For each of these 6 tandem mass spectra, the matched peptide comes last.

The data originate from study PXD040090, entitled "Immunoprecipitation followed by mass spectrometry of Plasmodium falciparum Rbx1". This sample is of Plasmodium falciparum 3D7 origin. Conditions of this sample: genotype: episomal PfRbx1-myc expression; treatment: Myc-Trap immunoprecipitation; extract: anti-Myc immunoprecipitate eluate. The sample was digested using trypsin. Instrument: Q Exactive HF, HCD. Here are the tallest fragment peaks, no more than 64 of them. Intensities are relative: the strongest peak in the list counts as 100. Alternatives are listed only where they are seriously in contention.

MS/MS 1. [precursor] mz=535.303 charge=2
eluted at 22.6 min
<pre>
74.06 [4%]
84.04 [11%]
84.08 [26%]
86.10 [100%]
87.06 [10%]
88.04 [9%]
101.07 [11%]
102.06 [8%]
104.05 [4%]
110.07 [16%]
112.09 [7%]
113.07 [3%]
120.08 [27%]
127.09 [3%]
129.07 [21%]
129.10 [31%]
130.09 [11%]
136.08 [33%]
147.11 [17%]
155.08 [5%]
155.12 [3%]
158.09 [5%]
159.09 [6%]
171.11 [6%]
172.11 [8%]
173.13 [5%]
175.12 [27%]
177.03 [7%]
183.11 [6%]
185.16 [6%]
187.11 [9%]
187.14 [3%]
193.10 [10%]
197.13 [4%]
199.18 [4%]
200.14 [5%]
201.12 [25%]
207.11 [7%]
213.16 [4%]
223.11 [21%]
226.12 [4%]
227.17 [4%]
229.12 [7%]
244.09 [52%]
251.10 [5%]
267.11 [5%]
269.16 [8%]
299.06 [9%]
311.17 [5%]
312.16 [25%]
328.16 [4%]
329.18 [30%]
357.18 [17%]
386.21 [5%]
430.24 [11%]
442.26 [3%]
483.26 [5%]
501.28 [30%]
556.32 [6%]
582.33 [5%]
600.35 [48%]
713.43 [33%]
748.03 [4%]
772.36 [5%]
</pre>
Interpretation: GADIIVATPGR
Chance of being right: 99%
Could also be: none found
PTMs: none
Elemental formula: C46H80N14O15
Annotation: 74.06 imm(T), 86.10 imm(L/I), 88.04 imm(D), 101.07 a2, 112.09 imm(R-NH3), 127.09 PG-CO internal, 129.07 b2, 155.08 PG internal, 158.09 y1-NH3, 171.11 VA internal, 175.12 y1, 185.16 IV-CO internal, 199.18 II-CO internal, 201.12 DI-CO internal, 213.16 IV internal, 227.17 II internal, 229.12 DI internal, 244.09 b3, 312.16 y3-NH3, 329.18 a4, 357.18 b4, 430.24 y4, 483.26 y5-H2O, 501.28 y5, 582.33 y6-H2O, 600.35 y6, 713.43 y7

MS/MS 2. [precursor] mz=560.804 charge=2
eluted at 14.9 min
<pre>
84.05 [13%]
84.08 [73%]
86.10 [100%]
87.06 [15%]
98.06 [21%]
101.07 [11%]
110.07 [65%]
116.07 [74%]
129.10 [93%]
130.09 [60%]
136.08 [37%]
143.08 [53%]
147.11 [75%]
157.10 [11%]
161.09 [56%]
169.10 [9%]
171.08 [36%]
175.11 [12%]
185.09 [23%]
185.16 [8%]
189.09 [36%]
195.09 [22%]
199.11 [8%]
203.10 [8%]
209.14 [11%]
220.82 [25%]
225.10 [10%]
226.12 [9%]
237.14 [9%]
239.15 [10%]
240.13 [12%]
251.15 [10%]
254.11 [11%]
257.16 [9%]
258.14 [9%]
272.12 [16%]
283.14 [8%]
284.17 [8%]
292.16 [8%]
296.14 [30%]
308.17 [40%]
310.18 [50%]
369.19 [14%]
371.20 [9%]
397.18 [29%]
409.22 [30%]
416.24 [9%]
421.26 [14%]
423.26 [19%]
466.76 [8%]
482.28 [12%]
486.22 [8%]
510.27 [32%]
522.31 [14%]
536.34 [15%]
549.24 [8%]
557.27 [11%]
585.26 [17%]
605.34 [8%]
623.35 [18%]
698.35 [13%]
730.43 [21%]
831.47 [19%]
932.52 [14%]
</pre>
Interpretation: STTTGHIIYK
Chance of being right: 95%
Could also be: none found
PTMs: none
Elemental formula: C50H81N13O16
Protein's organism: Plasmodium falciparum
Annotation: 84.08 imm(K-NH3), 86.10 imm(L/I), 110.07 imm(H), 129.10 y1-H2O, 130.09 y1-NH3, 136.08 imm(Y), 147.11 y1, 161.09 a2, 171.08 b2-H2O, 175.11 TT-CO internal, 185.09 TT-H2O internal, 189.09 b2, 195.09 GH internal, 203.10 TT internal, 251.15 HI internal, 272.12 b3-H2O, 292.16 y2-H2O, 296.14 TGH internal, 308.17 GHI internal, 310.18 y2, 397.18 TTGH internal, 409.22 TGHI internal, 416.24 y7^2, 421.26 GHII internal, 423.26 y3, 466.76 y8^2, 536.34 y4, 557.27 a6, 585.26 b6, 698.35 b7, 730.43 y6, 831.47 y7, 932.52 y8

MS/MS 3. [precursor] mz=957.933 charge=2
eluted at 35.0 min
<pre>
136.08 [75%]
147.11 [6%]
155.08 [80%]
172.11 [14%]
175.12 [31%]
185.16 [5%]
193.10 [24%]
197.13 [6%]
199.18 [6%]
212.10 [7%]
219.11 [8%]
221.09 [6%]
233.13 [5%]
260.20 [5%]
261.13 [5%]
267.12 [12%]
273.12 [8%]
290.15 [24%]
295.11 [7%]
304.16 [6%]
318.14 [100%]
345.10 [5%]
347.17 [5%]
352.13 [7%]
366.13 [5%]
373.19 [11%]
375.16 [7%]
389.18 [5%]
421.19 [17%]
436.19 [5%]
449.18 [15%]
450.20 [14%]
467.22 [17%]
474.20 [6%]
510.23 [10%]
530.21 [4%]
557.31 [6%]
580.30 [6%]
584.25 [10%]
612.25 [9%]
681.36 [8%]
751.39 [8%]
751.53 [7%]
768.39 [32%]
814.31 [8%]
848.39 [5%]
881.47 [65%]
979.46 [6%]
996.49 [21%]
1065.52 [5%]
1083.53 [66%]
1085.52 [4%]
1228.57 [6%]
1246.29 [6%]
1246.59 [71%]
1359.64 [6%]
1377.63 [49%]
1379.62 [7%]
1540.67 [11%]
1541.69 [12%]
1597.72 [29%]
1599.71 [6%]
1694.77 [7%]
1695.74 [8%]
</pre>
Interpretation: GYPGYMYSDLSTIYER
Chance of being right: 99%
Could also be: none found
PTMs: none
Elemental formula: C87H123N19O28S
Protein's organism: Plasmodium falciparum
Annotation: 136.08 imm(Y), 155.08 PG internal, 175.12 y1, 193.10 a2, 221.09 b2, 233.13 YP-CO internal, 261.13 YP internal, 267.12 YM-CO internal, 290.15 a3, 295.11 YM internal, 304.16 y2, 318.14 b3, 347.17 a4, 366.13 YSD internal, 375.16 b4, 449.18 PGYM internal, 450.20 y3-NH3, 467.22 y3, 580.30 y4, 612.25 PGYMY internal, 681.36 y5, 768.39 y6, 814.31 b7-H2O, 881.47 y7, 979.46 y8-NH3, 996.49 y8, 1065.52 y9-H2O, 1083.53 y9, 1228.57 y10-H2O, 1246.59 y10, 1359.64 y11-H2O, 1377.63 y11, 1540.67 y12, 1541.69 y12+i, 1597.72 y13, 1694.77 y14

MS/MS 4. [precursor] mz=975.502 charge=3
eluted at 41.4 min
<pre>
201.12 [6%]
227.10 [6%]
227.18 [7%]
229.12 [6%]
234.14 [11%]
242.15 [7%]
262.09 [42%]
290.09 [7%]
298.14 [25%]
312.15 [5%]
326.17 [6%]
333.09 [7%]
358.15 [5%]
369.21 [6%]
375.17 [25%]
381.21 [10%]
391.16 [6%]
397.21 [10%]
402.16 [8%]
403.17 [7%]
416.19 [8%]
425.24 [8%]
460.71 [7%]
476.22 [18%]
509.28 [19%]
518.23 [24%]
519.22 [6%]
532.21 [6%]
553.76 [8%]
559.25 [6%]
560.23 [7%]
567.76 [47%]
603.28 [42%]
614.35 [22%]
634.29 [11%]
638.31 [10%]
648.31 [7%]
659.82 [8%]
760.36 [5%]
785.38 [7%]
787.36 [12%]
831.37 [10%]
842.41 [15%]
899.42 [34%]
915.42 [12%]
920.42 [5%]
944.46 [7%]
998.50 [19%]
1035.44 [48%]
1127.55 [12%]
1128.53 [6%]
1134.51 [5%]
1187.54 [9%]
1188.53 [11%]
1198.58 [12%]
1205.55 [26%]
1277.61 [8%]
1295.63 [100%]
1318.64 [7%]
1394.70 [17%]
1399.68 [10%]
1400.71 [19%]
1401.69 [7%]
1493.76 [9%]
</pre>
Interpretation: NM[Oxidation]ITGTSQADVALLVVPAEVGGFEGAFSK
Chance of being right: 90%
Could also be: none found
PTMs: oxidation on M2
Elemental formula: C129H206N32O43S
Protein's organism: Plasmodium falciparum
Annotation: 201.12 EV-CO internal, 227.18 LL internal, 229.12 EV internal, 234.14 y2, 262.09 b2, 298.14 PAE internal, 375.17 b3, 381.21 y3, 397.21 VPAE internal, 402.16 SQAD internal, 476.22 b4, 634.29 b6, 638.31 y6, 648.31 y13^2, 785.38 y7, 831.37 b8-H2O, 842.41 y8, 899.42 y9, 920.42 b9, 998.50 y10, 1035.44 b10, 1127.55 y11, 1134.51 b11, 1187.54 b12-H2O, 1188.53 b12-NH3, 1198.58 y12, 1205.55 b12, 1277.61 y13-H2O, 1295.63 y13, 1318.64 b13, 1394.70 y14, 1493.76 y15

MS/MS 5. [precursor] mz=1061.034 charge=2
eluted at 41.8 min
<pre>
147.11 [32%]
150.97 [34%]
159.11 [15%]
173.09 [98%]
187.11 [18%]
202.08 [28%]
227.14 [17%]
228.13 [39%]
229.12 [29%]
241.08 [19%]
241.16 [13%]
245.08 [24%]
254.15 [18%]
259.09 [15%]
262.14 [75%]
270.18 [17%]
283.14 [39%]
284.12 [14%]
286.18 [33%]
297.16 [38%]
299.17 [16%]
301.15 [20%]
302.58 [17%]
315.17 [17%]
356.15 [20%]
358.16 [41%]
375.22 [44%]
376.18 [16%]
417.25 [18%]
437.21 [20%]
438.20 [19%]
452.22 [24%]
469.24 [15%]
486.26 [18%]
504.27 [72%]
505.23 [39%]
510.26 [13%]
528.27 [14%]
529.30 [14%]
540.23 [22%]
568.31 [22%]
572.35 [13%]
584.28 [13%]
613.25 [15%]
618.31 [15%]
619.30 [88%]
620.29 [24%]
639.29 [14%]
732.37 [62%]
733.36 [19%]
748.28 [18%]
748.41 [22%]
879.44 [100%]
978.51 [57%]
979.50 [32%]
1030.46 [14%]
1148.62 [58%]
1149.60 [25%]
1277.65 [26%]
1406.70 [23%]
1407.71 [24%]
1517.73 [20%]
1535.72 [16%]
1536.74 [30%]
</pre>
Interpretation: TAINSVEEEGIVFIDEIDK
Chance of being right: 99%
Could also be: none found
PTMs: none
Elemental formula: C93H149N21O35
Protein's organism: Plasmodium falciparum
Annotation: 147.11 y1, 159.11 SV-CO internal, 173.09 b2, 187.11 SV internal, 202.08 NS internal, 228.13 IN internal, 229.12 VE internal, 241.08 EE-H2O internal, 245.08 DE internal, 259.09 EE internal, 262.14 y2, 270.18 GIV internal, 283.14 NSV-H2O internal, 286.18 b3, 297.16 INS-H2O internal, 299.17 AIN internal, 301.15 NSV internal, 315.17 INS internal, 358.16 VEE internal, 375.22 y3, 376.18 FID internal, 417.25 GIVF internal, 469.24 b5-H2O, 486.26 y4-H2O, 504.27 y4, 505.23 FIDE internal, 568.31 b6-H2O, 619.30 y5, 732.37 y6, 879.44 y7, 978.51 y8, 1030.46 b10, 1148.62 y10, 1277.65 y11, 1406.70 y12, 1407.71 y12+i, 1517.73 y13-H2O

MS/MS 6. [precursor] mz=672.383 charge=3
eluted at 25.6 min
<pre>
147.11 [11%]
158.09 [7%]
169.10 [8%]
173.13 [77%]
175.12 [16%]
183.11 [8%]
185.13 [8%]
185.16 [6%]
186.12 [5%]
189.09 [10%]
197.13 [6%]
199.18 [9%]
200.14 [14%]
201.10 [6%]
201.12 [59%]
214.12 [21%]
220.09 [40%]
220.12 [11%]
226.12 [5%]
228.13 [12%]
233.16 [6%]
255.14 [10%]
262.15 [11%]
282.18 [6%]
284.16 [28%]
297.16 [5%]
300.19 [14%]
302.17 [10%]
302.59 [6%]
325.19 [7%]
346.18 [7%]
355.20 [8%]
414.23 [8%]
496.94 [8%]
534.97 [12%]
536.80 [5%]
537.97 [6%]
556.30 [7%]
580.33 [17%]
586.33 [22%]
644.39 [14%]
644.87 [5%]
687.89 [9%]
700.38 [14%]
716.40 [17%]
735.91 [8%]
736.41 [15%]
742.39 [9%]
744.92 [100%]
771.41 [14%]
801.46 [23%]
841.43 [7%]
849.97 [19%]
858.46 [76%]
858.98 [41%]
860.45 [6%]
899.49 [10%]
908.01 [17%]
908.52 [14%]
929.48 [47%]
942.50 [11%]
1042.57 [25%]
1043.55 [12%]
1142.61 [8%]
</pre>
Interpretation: SLVNLGGSKSISISVARGGGR
Chance of being right: 99%
Could also be: none found
PTMs: none
Elemental formula: C84H151N29O28
Protein's organism: Homo sapiens
Annotation: 158.09 y1-NH3, 173.13 a2, 175.12 y1, 183.11 b2-H2O, 186.12 VN-CO internal, 200.14 NL-CO internal, 201.12 b2, 214.12 VN internal, 228.13 NL internal, 282.18 b3-H2O, 300.19 b3, 346.18 y4, 414.23 b4, 556.30 y6-NH3, 580.33 y12^2, 644.39 y13^2, 687.89 y14^2, 716.40 y15^2, 735.91 y16-H2O^2, 736.41 y16-NH3^2, 742.39 y8-NH3, 744.92 y16^2, 801.46 y17^2, 849.97 y18-NH3^2, 899.49 y19-NH3^2, 908.01 y19^2, 942.50 y10-NH3, 1142.61 y12-NH3